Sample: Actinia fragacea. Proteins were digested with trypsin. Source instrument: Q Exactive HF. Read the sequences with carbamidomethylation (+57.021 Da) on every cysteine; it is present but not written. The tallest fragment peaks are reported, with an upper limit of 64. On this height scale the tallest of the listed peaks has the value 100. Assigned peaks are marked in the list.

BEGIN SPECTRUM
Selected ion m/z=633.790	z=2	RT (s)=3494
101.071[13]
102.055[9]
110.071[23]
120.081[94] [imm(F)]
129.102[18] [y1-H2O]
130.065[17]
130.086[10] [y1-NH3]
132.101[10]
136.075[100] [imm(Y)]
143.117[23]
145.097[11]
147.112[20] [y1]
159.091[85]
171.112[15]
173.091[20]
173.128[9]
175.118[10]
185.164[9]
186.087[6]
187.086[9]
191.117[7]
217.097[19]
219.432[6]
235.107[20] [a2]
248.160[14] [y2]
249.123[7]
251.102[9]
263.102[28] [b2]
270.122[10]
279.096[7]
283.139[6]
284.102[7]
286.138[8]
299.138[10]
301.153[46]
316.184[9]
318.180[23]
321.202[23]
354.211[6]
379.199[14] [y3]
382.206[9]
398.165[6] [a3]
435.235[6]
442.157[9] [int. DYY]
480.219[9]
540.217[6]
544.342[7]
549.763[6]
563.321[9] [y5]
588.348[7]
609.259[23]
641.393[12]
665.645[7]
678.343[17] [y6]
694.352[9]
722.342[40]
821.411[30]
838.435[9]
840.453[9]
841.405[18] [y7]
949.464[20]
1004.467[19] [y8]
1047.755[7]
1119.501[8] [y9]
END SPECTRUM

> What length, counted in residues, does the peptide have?
It contains 10 residues.

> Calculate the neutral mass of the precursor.
1265.565 Da, obtained as 2 × (m/z − 1.00728).

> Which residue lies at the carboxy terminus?
Lysine (K)

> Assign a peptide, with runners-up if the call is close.
FDYYDALMTK 99%

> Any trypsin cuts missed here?
Zero missed sites.